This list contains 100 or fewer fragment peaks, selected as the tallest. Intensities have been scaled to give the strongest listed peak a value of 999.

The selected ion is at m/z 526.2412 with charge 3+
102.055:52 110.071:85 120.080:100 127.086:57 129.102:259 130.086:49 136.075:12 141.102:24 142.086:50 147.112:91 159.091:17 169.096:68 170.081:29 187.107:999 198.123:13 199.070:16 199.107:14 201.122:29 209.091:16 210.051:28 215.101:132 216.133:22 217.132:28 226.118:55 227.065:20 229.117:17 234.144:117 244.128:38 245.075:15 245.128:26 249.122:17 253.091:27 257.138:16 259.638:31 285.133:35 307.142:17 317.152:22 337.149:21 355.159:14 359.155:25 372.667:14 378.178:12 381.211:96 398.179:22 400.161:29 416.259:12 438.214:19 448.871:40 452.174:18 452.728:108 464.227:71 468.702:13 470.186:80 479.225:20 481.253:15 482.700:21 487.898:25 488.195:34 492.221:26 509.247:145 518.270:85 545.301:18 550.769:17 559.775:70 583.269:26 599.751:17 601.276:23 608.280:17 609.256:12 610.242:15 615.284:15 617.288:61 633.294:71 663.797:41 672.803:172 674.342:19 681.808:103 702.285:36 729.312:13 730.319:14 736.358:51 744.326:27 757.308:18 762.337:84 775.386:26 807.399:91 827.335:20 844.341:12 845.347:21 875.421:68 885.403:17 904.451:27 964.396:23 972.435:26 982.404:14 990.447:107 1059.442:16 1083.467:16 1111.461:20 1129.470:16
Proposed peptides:
1. DVEDKDLEDHFSK 99%
Chemical formula: C67H101N17O27; Precursor error: -2.2 ppm; Intensity explained: 66%; Bonds covered: 12 of 12; Measured neutral mass: 1575.702 Da; Termini: one end was not made by the enzyme; Residues the ladder does not order: none
What each peak is: 102.055 -> imm. E, 110.071 -> imm. H, 120.080 -> imm. F, 129.102 -> y(1)-H2O, 130.086 -> y(1)-NH3, 147.112 -> y(1), 187.107 -> a(2), 201.122 -> internal VE-CO, 215.101 -> b(2), 216.133 -> y(2)-H2O, 227.065 -> internal ED-H2O, 229.117 -> internal VE, 234.144 -> y(2), 244.128 -> internal DK, 245.075 -> internal ED, 253.091 -> internal DH, 259.638 -> y(4)²⁺, 285.133 -> b(5)-H2O²⁺, 317.152 -> y(5)²⁺, 359.155 -> internal DKD, 372.667 -> y(6)-H2O²⁺, 381.211 -> y(3), 400.161 -> internal DHF, 438.214 -> y(7)²⁺, 487.898 -> y(12)³⁺, 488.195 -> internal EDKD, 518.270 -> y(4), 550.769 -> y(9)-H2O²⁺, 559.775 -> y(9)²⁺, 608.280 -> y(10)-H2O²⁺, 615.284 -> y(5)-H2O, 617.288 -> y(10)²⁺, 633.294 -> y(5), 672.803 -> y(11)-H2O²⁺, 681.808 -> y(11)²⁺, 702.285 -> b(6), 744.326 -> y(6)-H2O, 762.337 -> y(6), 875.421 -> y(7), 972.435 -> y(8)-H2O, 990.447 -> y(8), 1059.442 -> b(9)

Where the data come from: Source species: Actinia fragacea. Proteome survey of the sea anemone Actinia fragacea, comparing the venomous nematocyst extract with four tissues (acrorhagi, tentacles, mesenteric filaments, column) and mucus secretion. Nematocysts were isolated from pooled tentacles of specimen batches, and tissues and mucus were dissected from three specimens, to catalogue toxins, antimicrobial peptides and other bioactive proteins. Experimental condition: extract: SDT buffer protein extract, trypsin digest. Digestion of the proteins employed trypsin. The measurements used Q Exactive HF as the mass spectrometer and HCD for fragmentation.